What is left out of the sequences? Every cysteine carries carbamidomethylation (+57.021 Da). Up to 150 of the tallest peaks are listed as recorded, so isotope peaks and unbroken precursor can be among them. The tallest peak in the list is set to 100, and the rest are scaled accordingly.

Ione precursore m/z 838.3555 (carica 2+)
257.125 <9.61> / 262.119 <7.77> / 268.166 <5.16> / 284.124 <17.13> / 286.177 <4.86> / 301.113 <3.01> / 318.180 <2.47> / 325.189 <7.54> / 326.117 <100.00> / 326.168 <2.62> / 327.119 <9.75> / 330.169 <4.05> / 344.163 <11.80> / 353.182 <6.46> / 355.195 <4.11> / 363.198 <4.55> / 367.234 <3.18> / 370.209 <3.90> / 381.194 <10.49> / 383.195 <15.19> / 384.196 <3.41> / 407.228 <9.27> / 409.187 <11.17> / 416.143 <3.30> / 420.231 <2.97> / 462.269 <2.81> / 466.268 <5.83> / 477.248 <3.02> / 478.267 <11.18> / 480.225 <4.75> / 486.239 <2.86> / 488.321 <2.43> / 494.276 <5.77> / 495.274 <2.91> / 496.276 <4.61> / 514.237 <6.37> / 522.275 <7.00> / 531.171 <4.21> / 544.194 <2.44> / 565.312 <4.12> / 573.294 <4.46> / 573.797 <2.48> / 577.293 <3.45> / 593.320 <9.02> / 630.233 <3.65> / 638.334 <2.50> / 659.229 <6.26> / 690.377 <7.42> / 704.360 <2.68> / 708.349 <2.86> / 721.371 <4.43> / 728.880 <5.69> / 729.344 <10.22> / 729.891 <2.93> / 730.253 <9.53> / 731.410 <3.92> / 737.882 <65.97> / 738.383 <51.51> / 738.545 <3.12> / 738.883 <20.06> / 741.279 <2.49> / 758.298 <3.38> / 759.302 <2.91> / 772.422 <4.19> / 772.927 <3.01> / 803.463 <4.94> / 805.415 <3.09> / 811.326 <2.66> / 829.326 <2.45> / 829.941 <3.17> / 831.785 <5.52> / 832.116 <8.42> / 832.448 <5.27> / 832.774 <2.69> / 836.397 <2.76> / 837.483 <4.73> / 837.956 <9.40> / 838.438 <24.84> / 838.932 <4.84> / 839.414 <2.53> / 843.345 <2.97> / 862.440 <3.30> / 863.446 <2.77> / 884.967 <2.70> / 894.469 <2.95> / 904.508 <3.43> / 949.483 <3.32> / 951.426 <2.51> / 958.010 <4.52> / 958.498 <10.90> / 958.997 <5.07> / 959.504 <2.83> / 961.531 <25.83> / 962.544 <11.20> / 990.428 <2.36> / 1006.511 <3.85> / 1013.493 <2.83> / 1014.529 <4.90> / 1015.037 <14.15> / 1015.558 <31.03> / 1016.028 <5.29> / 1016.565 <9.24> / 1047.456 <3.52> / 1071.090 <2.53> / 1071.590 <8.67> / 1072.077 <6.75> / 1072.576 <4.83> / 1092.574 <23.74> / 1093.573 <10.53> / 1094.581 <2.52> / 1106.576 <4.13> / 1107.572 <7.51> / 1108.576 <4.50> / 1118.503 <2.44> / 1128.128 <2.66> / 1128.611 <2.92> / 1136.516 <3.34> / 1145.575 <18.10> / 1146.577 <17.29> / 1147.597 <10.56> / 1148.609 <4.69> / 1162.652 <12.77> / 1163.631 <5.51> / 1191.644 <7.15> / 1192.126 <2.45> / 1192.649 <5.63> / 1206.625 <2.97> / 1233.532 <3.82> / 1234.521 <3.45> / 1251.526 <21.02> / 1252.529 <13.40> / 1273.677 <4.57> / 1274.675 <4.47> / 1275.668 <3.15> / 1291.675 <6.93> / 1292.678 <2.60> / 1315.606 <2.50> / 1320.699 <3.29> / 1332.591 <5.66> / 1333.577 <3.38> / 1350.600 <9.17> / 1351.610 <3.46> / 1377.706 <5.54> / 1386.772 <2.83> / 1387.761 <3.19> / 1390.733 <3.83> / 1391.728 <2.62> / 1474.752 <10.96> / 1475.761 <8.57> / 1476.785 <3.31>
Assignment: GFGFIAQDDGGADVFC (confident)
Modified residues: only the fixed ones; Error: -1.2 ppm; Intensity explained: 23%; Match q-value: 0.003; Source protein: Cold-shock protein CspA (cspA, Q1DBV4); Organism: Myxococcus xanthus; Specificity: one end was not made by the enzyme
Annotation:
m/z 262.12: b3
m/z 301.11: internal DGGA
m/z 318.18: internal GFI
m/z 326.12: y2
m/z 327.12: y2+i
m/z 381.19: a4
m/z 409.19: b4
m/z 416.14: internal QDDG
m/z 494.28: a5
m/z 522.28: b5
m/z 565.31: a6
m/z 593.32: b6
m/z 721.37: b7
m/z 836.40: b8
m/z 951.43: b9
m/z 990.43: b10-H2O
m/z 1047.46: b11-H2O
m/z 1118.50: b12-H2O
m/z 1136.52: b12
m/z 1233.53: b13-H2O
m/z 1251.53: b13
m/z 1252.53: b13+i
m/z 1332.59: b14-H2O
m/z 1333.58: b14-NH3
m/z 1350.60: b14
m/z 1351.61: b14+i

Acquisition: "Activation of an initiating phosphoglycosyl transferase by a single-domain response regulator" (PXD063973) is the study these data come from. The sample was sourced from Myxococcus xanthus DK 1622. Conditions of this sample: strain: DK1622 background; material: cells. Enzymatic digestion was performed using trypsin. Instrument: Orbitrap Exploris 480 (fragmentation by HCD).